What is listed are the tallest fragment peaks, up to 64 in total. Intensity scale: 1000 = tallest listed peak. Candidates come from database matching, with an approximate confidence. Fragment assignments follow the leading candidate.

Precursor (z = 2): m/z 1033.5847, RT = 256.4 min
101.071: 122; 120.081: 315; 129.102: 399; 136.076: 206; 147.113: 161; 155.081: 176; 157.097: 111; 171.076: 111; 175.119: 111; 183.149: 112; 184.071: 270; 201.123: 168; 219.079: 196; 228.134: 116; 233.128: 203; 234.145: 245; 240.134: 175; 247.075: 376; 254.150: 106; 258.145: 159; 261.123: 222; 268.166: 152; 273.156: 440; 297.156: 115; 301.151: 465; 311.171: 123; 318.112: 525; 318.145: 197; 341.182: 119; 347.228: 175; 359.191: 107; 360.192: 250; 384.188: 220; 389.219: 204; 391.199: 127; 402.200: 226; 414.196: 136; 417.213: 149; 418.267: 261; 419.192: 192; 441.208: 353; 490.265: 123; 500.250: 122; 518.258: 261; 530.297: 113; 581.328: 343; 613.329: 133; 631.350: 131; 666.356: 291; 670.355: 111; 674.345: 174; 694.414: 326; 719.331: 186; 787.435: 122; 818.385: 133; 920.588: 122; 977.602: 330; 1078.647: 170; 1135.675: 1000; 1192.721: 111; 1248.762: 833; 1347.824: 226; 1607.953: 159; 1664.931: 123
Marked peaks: y1 (147.113); y2 (234.145); y3 (347.228); y4 (418.267); y5 (581.328); y6 (694.414); y8 (920.588); y9 (977.602); y10 (1078.647); y11 (1135.675); y12 (1248.762); y13 (1347.824); y15 (1607.953); b3 (301.151); b4 (402.200); b7 (719.331); y1-H2O (129.102); b2-H2O (184.071); b4-H2O (384.188); b5-H2O (441.208); a3 (273.156); int. GP (155.081); int. GV (157.097); int. VT (201.123); int. PY-CO (233.128); int. GVT-H2O (240.134); int. GVT (258.145); int. PY (261.123); int. GPY (318.145); int. PYV (360.192); int. GPYV (417.213); int. TGPY (419.192); int. PYVLG (530.297); int. PYVLGT (631.350); immonium Y (136.076)
Ranked matches:
  [Carbamyl]-TGVTGPYVLGTGLILYALSK (0.99)
Mods: carbamylation on the N-terminus; Molecular formula: C96H156N22O28; Theoretical neutral mass: 2065.1459 Da; Precursor error: +4.3 ppm; Backbone bonds with an ion: 15 of 19; Protein: ATP synthase peripheral stalk subunit b, mitochondrial (ATP5PB, P24539); Location: 71-90; Taxon: Homo sapiens; Precursor neutral mass: 2065.155 Da

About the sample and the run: Derived from Homo sapiens. Experimental condition: material: cell line; strain: SNU119. Proteins were digested with trypsin. The experiment used HCD for fragmentation.